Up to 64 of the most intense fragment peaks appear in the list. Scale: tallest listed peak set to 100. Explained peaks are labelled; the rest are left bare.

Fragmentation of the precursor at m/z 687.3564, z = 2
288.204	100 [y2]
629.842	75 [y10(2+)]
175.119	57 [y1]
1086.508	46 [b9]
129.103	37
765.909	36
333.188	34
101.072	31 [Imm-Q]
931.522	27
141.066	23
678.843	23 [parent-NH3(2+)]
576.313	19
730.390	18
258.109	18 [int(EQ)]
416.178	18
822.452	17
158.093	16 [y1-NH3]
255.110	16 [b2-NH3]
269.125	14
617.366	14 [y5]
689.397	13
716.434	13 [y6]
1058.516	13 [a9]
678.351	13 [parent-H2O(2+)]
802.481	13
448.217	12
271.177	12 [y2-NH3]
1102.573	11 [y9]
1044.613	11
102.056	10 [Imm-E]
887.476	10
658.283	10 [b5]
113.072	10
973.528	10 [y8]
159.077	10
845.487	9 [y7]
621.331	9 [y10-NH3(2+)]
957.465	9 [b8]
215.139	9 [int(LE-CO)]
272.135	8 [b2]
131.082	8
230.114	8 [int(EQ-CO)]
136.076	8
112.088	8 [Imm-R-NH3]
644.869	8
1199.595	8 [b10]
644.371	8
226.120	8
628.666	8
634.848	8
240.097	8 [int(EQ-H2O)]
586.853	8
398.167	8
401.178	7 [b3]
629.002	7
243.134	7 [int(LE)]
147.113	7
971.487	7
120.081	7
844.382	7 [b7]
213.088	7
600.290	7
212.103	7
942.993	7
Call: DREQEVSLEIR (confidence 99%)
Molecular formula: C56H96N18O22; Theoretical neutral mass: 1372.6947 Da; Protein match: Hyaluronan and proteoglycan link protein 3 (HAPLN3, A0A4X1U6R5); Organism: Sus scrofa; Precursor neutral mass: 1372.698 Da; Order not fixed by the main ion series: none

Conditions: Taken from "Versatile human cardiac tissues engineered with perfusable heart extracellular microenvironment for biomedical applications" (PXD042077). organism=Sus scrofa domesticus. Decellularized porcine heart extracellular matrix (HEM) hydrogel, used as a scaffold for engineered human cardiac tissues, was profiled by bottom-up proteomics. The design tests reproducibility across production batches from one donor (A#1–A#3) and across different donor hearts (A, B, C). Protein cleavage by trypsin. The fragmentation method was HCD, and the measurements were made on Q Exactive HF.